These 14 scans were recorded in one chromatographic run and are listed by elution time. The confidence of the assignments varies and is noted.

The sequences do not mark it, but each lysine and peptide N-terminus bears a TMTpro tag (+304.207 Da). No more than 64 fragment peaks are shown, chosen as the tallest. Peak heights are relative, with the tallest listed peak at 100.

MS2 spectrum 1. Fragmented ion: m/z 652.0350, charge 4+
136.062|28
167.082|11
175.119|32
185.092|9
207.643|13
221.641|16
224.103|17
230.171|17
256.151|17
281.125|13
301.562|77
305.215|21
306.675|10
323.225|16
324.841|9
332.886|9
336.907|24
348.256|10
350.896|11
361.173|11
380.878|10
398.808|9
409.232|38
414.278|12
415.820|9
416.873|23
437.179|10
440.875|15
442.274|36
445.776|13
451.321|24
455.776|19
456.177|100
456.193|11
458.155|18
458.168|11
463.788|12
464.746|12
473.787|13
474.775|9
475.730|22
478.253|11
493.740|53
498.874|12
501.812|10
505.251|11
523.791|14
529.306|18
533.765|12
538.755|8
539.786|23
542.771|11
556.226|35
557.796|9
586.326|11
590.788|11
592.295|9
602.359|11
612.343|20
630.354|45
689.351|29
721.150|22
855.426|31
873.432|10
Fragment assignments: {"175.119": "y1 +R", "409.232": "y3 +PH", "442.274": "b1 +H", "221.641": "b1^2", "529.306": "b2 +S", "630.354": "b3 +T", "464.746": "b6^2 +PSN", "478.253": "y4-H3PO4", "592.295": "y5-H3PO4", "689.351": "y6-H3PO4", "873.432": "y8-H3PO4", "256.151": "b2-H2O^2", "612.343": "b3-H2O", "306.675": "b3-H2O^2", "542.771": "b8-H3PO4^2", "414.278": "a1", "602.359": "a3", "305.215": "whole tag"}
Leading candidate: HSTPSNS[Phospho]SNPSGPPSPNS[Phospho]PHR
Posterior probability: 40%
Other candidates: HSTPSNSS[Phospho]NPSGPPSPNS[Phospho]PHR [30%]; HSTPSNSSNPS[Phospho]GPPSPNS[Phospho]PHR [10%]; HSTPS[Phospho]NSSNPSGPPSPNS[Phospho]PHR [5%]
Taxon: Mus musculus

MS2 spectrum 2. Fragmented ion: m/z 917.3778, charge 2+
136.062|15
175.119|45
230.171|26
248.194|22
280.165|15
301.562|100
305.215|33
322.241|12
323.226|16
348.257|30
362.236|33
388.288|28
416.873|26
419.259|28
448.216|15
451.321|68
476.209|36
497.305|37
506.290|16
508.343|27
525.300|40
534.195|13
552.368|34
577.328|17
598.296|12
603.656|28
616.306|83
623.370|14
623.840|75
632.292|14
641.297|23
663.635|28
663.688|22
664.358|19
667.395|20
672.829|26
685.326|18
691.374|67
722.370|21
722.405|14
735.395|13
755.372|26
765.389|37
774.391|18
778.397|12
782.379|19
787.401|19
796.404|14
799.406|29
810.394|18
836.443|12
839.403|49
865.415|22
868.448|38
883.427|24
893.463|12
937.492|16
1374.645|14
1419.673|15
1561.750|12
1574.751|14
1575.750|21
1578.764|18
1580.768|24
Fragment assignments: {"175.119": "y1 +R", "448.216": "y4 +GSE", "616.306": "y6 +PA", "362.236": "b1 +G", "525.300": "b2 +Y", "598.296": "y6-H2O", "685.326": "y7-H3PO4", "883.427": "y9-H3PO4", "755.372": "b4-H3PO4", "497.305": "a2", "305.215": "whole tag"}
Leading candidate: GYM[Oxidation]T[Phospho]PTS[Phospho]PAGSER
Posterior probability: 98%
Mods: oxidation on M3, phosphorylation on T4 and phosphorylation on S7
Taxon: Mus musculus

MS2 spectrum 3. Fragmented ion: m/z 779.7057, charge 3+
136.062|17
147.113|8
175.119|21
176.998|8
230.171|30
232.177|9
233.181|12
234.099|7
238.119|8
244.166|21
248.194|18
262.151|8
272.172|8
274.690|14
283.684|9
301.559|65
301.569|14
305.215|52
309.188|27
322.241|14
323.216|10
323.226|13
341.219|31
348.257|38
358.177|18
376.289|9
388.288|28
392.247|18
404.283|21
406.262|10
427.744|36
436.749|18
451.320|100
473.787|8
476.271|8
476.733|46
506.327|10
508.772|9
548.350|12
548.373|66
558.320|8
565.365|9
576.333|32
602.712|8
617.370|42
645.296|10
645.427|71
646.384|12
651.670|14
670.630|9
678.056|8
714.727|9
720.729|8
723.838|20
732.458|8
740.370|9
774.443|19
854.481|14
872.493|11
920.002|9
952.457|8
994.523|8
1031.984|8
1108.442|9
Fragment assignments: {"451.320": "y1 +K", "548.373": "y2 +P", "274.690": "y2^2", "645.427": "y3 +P", "323.216": "y3^2", "732.458": "y4 +S", "392.247": "b1 +S", "548.350": "b2 +R", "358.177": "b3^2 +S[Phospho]", "617.370": "b3-H3PO4", "309.188": "b3-H3PO4^2", "952.457": "b6-H3PO4", "476.733": "b6-H3PO4^2", "305.215": "whole tag"}
Leading candidate: SRS[Phospho]PGT[Phospho]PAGEGSGSPPK
Posterior probability: 60%
Other candidates: SRS[Phospho]PGTPAGEGS[Phospho]GSPPK [25%]; SRS[Phospho]PGTPAGEGSGS[Phospho]PPK [5%]
Taxon: Mus musculus

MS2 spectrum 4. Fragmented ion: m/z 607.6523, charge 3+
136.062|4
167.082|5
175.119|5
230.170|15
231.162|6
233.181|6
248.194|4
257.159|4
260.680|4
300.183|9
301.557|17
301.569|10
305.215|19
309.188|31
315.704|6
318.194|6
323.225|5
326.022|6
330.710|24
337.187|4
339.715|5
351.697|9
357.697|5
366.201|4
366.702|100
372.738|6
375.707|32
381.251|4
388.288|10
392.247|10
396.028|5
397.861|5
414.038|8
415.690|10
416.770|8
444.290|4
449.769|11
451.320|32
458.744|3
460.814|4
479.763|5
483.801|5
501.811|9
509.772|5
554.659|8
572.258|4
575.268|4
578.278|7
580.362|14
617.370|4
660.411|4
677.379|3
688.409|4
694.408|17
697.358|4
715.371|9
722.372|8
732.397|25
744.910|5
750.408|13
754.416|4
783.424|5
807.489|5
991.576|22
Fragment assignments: {"451.320": "y1 +K", "580.362": "y2 +E", "694.408": "y3 +N", "807.489": "y4 +L", "991.576": "y6 +PS", "231.162": "b1^2 +R", "415.690": "b4^2 +SS[Phospho]D", "677.379": "y3-NH3", "617.370": "b3-H3PO4", "309.188": "b3-H3PO4^2", "732.397": "b4-H3PO4", "366.702": "b4-H3PO4^2", "458.744": "b6-H3PO4^2", "305.215": "whole tag"}
Leading candidate: RSS[Phospho]DPSLNEK
Posterior probability: 75%
Other candidates: RS[Phospho]SDPSLNEK [20%]
Taxon: Mus musculus

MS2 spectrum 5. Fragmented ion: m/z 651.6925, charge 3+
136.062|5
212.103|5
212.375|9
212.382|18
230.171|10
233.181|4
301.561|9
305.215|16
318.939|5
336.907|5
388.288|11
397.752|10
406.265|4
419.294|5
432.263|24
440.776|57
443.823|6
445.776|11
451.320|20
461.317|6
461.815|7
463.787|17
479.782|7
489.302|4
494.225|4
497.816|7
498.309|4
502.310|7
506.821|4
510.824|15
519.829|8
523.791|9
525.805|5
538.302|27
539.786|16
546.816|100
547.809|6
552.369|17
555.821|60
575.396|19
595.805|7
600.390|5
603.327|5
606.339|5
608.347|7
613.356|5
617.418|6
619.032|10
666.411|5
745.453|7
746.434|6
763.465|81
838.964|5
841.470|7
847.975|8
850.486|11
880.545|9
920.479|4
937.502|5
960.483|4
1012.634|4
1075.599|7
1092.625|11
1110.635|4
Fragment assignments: {"451.320": "y1 +K", "552.369": "y2 +T", "666.411": "y3 +N", "763.465": "y4 +P", "461.317": "b1 +R", "617.418": "b2 +R", "406.265": "b4^2 +PP", "595.805": "b7^2 +S[Phospho]PD", "745.453": "y4-H2O", "746.434": "y4-NH3", "600.390": "b2-NH3", "397.752": "b4-NH3^2", "880.545": "b5-H3PO4", "440.776": "b5-H3PO4^2", "489.302": "b6-H3PO4^2", "1092.625": "b7-H3PO4", "546.816": "b7-H3PO4^2", "619.032": "precursor-H3PO4^3", "212.103": "int. PN", "305.215": "whole tag"}
Leading candidate: RRPPS[Phospho]PDPNTK
Posterior probability: 99%
Mods: phosphorylation on S5
Taxon: Mus musculus

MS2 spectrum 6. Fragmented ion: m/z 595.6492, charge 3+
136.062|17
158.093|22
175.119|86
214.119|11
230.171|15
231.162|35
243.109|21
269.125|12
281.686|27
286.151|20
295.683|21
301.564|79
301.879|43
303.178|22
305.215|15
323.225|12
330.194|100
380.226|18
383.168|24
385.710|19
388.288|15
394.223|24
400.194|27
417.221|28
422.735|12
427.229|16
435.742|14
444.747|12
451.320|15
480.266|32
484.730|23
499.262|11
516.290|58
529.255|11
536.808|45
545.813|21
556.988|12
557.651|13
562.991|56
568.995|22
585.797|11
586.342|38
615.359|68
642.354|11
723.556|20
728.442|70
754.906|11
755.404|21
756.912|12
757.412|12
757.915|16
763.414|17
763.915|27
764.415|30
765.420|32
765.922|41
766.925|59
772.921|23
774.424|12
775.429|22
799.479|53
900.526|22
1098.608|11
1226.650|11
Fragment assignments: {"175.119": "y1 +R", "303.178": "y2 +Q", "417.221": "y3 +N", "516.290": "y4 +V", "615.359": "y5 +V", "728.442": "y6 +L", "799.479": "y7 +A", "900.526": "y8 +T", "231.162": "b1^2 +R", "295.683": "b2^2 +E", "529.255": "b6^2", "585.797": "b7^2 +L", "158.093": "y1-NH3", "286.151": "y2-NH3", "400.194": "y3-NH3", "499.262": "y4-NH3", "1226.650": "y11-H3PO4", "330.194": "b3-H3PO4^2", "394.223": "b4-H3PO4^2", "444.747": "b5-H3PO4^2", "484.730": "b5-H2O^2", "480.266": "b6-H3PO4^2", "536.808": "b7-H3PO4^2", "586.342": "b8-H3PO4^2", "562.991": "precursor-H3PO4^3", "214.119": "int. VN", "243.109": "int. NQ", "305.215": "whole tag"}
Leading candidate: RES[Phospho]QTALVVNQR
Posterior probability: 99%
Mods: phosphorylation on S3
Taxon: Mus musculus

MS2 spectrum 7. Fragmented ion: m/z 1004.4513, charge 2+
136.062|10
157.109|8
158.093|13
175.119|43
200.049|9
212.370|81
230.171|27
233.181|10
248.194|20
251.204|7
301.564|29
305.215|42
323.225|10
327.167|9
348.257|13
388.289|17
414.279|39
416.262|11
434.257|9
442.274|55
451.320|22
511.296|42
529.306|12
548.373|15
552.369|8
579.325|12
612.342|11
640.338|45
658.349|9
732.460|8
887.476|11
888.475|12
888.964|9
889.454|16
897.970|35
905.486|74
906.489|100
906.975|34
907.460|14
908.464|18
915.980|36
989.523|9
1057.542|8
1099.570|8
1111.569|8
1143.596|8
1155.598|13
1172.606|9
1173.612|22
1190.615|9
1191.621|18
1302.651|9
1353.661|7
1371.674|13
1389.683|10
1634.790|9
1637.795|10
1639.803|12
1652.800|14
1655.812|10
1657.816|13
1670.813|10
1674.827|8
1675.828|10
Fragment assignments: {"175.119": "y1 +R", "416.262": "y4 +GAL", "579.325": "y5 +Y", "905.486": "y8 +PTQ", "442.274": "b1 +H", "529.306": "b2 +S", "658.349": "b3 +E", "157.109": "y1-H2O", "158.093": "y1-NH3", "887.476": "y8-H2O", "511.296": "b2-H2O", "640.338": "b3-H2O", "414.279": "a1", "327.167": "int. PTQ", "305.215": "whole tag", "888.475": "y8-H2O isotope"}
Leading candidate: HSEPS[Phospho]T[Phospho]PTQYGALR
Posterior probability: 70%
Other candidates: HS[Phospho]EPST[Phospho]PTQYGALR [25%]; HS[Phospho]EPS[Phospho]TPTQYGALR [5%]
Taxon: Mus musculus

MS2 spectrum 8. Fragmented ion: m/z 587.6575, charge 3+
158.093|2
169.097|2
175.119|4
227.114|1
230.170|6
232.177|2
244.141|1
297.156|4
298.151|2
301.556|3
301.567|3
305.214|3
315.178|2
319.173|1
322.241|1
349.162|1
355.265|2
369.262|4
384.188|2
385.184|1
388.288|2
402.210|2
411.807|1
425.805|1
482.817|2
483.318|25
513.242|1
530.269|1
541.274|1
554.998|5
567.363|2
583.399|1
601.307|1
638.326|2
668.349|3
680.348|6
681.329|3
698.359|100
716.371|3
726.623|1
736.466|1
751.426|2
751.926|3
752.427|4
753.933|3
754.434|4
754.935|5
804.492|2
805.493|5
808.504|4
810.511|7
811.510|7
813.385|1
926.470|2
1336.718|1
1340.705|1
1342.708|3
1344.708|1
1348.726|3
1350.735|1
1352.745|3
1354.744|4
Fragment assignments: {"175.119": "y1 +R", "369.262": "b1^2 +K", "425.805": "b2^2 +L", "483.318": "b3^2 +D", "567.363": "b5^2 +PA", "158.093": "y1-NH3", "244.141": "y2-H3PO4", "315.178": "y3-H3PO4", "402.210": "y4-H3PO4", "530.269": "y5-H3PO4", "601.307": "y6-H3PO4", "698.359": "y7-H3PO4", "813.385": "y8-H3PO4", "926.470": "y9-H3PO4", "554.998": "precursor-H3PO4^3", "169.097": "int. PA", "297.156": "int. PAQ", "384.188": "int. PAQS", "305.214": "whole tag"}
Leading candidate: KLDPAQSAS[Phospho]R
Posterior probability: 70%
Other candidates: KLDPAQS[Phospho]ASR [25%]
Taxon: Mus musculus

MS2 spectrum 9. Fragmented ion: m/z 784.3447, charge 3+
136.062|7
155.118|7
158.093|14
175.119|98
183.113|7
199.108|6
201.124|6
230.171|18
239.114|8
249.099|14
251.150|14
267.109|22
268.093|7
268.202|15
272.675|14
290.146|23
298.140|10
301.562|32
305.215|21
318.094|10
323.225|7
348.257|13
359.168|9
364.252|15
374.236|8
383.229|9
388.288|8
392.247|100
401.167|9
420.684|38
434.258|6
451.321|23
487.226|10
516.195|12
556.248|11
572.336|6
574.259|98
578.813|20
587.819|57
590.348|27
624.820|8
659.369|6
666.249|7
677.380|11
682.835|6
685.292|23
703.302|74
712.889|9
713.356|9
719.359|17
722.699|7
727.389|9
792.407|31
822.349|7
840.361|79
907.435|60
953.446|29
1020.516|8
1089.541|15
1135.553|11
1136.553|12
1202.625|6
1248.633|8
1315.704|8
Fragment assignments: {"175.119": "y1 +R", "290.146": "y2 +D", "392.247": "b1 +S", "590.348": "b3 +PT", "677.380": "b4 +S", "792.407": "b5 +D", "907.435": "b6 +D", "1020.516": "b7 +I", "158.093": "y1-NH3", "359.168": "y3-H3PO4", "487.226": "y4-H3PO4", "574.259": "y5-H3PO4", "703.302": "y6-H3PO4", "840.361": "y7-H3PO4", "420.684": "y7-H3PO4^2", "953.446": "y8-H3PO4", "572.336": "b3-H2O", "659.369": "b4-H2O", "1089.541": "b8-H3PO4", "1202.625": "b9-H3PO4", "1315.704": "b10-H3PO4", "364.252": "a1", "199.108": "int. PT", "239.114": "int. HE-CO", "249.099": "int. HE-H2O", "251.150": "int. LH", "267.109": "int. HE", "318.094": "int. SDD", "401.167": "int. PTSD", "516.195": "int. PTSDD", "305.215": "whole tag"}
Leading candidate: SPTSDDIS[Phospho]LLHESQS[Phospho]DR
Posterior probability: 95%
Mods: phosphorylation on S8 and phosphorylation on S15
Taxon: Mus musculus

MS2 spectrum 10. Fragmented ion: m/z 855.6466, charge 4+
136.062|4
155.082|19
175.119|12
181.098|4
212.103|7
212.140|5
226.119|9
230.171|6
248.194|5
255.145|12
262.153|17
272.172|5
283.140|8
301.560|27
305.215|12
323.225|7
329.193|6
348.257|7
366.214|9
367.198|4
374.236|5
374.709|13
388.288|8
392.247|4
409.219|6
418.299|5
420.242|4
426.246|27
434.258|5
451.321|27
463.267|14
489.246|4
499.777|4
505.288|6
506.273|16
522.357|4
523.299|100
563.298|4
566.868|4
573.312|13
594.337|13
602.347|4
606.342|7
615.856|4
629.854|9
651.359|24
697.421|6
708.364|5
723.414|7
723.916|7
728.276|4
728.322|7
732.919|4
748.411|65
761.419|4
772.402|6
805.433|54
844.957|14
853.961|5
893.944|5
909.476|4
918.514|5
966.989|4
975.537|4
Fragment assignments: {"175.119": "y1 +R", "272.172": "y2 +P", "329.193": "y3 +G", "426.246": "y4 +P", "523.299": "y5 +P", "262.153": "y5^2", "594.337": "y6 +A", "651.359": "y7 +G", "748.411": "y8 +P", "374.709": "y8^2", "805.433": "y9 +G", "918.514": "y10 +L", "975.537": "y11 +G", "499.777": "b5^2", "573.312": "b6^2 +F", "629.854": "b7^2 +L", "420.242": "b7^3", "255.145": "y2-NH3", "409.219": "y4-NH3", "506.273": "y5-NH3", "772.402": "b10-H3PO4^2", "893.944": "b13-H3PO4^2", "155.082": "int. GP", "212.103": "int. GPG", "226.119": "int. PGA", "283.140": "int. GPGA", "305.215": "whole tag"}
Leading candidate: RRS[Phospho]TLFLS[Phospho]TDAGDEDGGDSGLGPGAPPGPR
Posterior probability: 35%
Other candidates: RRS[Phospho]TLFLST[Phospho]DAGDEDGGDSGLGPGAPPGPR [25%]; RRST[Phospho]LFLS[Phospho]TDAGDEDGGDSGLGPGAPPGPR [20%]; RRST[Phospho]LFLST[Phospho]DAGDEDGGDSGLGPGAPPGPR [15%]
Taxon: Mus musculus

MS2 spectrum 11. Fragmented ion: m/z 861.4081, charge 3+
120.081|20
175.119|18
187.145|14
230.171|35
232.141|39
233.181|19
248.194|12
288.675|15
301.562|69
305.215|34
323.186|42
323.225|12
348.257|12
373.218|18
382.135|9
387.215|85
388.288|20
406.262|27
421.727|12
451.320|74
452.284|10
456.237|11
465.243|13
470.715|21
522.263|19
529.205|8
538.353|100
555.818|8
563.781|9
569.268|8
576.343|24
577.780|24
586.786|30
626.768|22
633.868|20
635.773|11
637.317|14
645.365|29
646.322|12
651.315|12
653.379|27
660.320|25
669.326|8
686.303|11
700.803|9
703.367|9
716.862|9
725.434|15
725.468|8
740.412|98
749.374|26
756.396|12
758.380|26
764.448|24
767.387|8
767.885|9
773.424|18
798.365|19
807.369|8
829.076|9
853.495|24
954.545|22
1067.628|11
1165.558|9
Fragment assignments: {"451.320": "y1 +K", "538.353": "y2 +S", "653.379": "y3 +D", "740.412": "y4 +S", "853.495": "y5 +I", "954.545": "y6 +T", "1067.628": "y7 +L", "576.343": "b2 +RD", "288.675": "b2^2", "645.365": "b3-H3PO4", "323.186": "b3-H3PO4^2", "773.424": "b4-H3PO4", "387.215": "b4-H3PO4^2", "470.715": "b5-H3PO4^2", "635.773": "b8-H3PO4^2", "120.081": "imm F", "305.215": "whole tag"}
Leading candidate: RDS[Phospho]QS[Phospho]SNEFLTISDSK
Posterior probability: 90%
Other candidates: RDS[Phospho]QSS[Phospho]NEFLTISDSK [5%]
Mods: phosphorylation on S3 and phosphorylation on S5
Taxon: Mus musculus

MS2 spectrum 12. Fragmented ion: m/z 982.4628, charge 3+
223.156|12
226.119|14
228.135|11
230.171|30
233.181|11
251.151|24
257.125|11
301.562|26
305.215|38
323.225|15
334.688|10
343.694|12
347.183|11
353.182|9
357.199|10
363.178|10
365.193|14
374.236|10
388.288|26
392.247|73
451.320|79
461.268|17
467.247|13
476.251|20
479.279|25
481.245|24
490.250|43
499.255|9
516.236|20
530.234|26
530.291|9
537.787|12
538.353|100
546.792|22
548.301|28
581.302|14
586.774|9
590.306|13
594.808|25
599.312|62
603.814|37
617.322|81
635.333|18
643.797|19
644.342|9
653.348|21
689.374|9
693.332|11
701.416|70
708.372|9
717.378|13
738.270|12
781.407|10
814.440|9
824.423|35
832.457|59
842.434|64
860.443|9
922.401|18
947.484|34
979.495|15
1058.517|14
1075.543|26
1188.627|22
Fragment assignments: {"451.320": "y1 +K", "538.353": "y2 +S", "701.416": "y3 +Y", "832.457": "y4 +M", "947.484": "y5 +D", "1075.543": "y6 +Q", "1188.627": "y7 +L", "392.247": "b1 +S", "479.279": "b2 +S", "814.440": "y4-H2O", "1058.517": "y6-NH3", "461.268": "b2-H2O", "548.301": "b3-H3PO4", "363.178": "int. PQH", "365.193": "int. HLN", "590.306": "int. PQHLN", "689.374": "int. PQHLNV", "305.215": "whole tag"}
Leading candidate: SSS[Phospho]S[Phospho]PQHLNVQQLQDMYSK
Posterior probability: 95%
Mods: phosphorylation on S3 and phosphorylation on S4
Taxon: Mus musculus

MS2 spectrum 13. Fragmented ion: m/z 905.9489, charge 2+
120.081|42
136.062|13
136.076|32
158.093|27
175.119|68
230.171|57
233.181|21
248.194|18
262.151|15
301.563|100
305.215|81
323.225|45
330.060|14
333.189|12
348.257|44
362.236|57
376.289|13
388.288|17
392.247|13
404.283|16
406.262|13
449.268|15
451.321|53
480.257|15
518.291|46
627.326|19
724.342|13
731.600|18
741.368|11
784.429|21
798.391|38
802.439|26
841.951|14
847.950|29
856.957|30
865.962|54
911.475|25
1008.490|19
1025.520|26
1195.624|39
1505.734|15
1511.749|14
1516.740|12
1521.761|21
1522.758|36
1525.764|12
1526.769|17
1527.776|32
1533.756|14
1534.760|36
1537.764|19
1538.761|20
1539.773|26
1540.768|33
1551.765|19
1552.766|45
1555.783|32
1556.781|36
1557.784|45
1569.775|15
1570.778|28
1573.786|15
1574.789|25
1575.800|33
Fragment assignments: {"175.119": "y1 +R", "262.151": "y2 +S", "333.189": "y3 +A", "480.257": "y4 +F", "627.326": "y5 +F", "741.368": "y6 +N", "798.391": "y7 +G", "911.475": "y8 +L", "1025.520": "y9 +N", "1195.624": "y11 +GL", "362.236": "b1 +G", "449.268": "b2 +S", "158.093": "y1-NH3", "724.342": "y6-NH3", "1008.490": "y9-NH3", "518.291": "b3-H3PO4", "802.439": "b6-H3PO4", "856.957": "precursor-H3PO4^2", "120.081": "imm F", "305.215": "whole tag"}
Leading candidate: GSS[Phospho]GLNLGNFFASR
Posterior probability: 99%
Mods: phosphorylation on S3
Taxon: Mus musculus

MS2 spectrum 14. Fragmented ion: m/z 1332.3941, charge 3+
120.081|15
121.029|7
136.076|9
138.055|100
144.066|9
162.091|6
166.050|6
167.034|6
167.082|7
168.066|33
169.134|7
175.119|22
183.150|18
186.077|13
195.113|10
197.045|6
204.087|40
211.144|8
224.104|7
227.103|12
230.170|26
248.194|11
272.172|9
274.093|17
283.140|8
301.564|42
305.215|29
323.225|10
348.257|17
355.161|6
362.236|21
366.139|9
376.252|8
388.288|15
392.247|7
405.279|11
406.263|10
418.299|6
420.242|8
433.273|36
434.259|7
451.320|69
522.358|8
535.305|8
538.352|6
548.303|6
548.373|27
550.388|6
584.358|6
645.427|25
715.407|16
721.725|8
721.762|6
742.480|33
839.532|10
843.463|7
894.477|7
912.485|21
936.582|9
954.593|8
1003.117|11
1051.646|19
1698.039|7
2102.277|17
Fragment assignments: {"451.320": "y1 +K", "548.373": "y2 +P", "645.427": "y3 +P", "742.480": "y4 +P", "839.532": "y5 +P", "936.582": "y6 +P", "1698.039": "y14", "954.593": "y16^2 +PL", "1003.117": "y17^2 +P", "2102.277": "y18 +P", "1051.646": "y18^2", "362.236": "b1 +G", "433.273": "b2 +A", "715.407": "b5 +PGQ", "843.463": "b6 +Q", "912.485": "b7-H3PO4", "405.279": "a2", "283.140": "int. PGQ", "305.215": "whole tag"}
Leading candidate: GAPGQQS[Phospho]PGGM[Oxidation]DSPLLPPPLPLLRPGGAPPPPPK
Posterior probability: 85%
Other candidates: GAPGQQSPGGM[Oxidation]DS[Phospho]PLLPPPLPLLRPGGAPPPPPK [5%]
Mods: phosphorylation on S7 and oxidation on M11
Taxon: Mus musculus

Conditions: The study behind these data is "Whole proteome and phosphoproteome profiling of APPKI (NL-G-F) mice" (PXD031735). The sample was sourced from Mus musculus. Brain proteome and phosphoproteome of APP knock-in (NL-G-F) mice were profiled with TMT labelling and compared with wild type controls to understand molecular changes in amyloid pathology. Brains lysed, digested, labeled with 16 TMT tags and pooled; basic pH RP fractionation, 95% phosphopeptide enrichment and 5% whole proteome; nano-LC 2.5 h (proteome) or 4 h (phospho) gradient on Q Exactive HF. Recorded for this sample: material: brain. The proteins had been digested by trypsin. Spectra were recorded on Q Exactive HF using HCD fragmentation.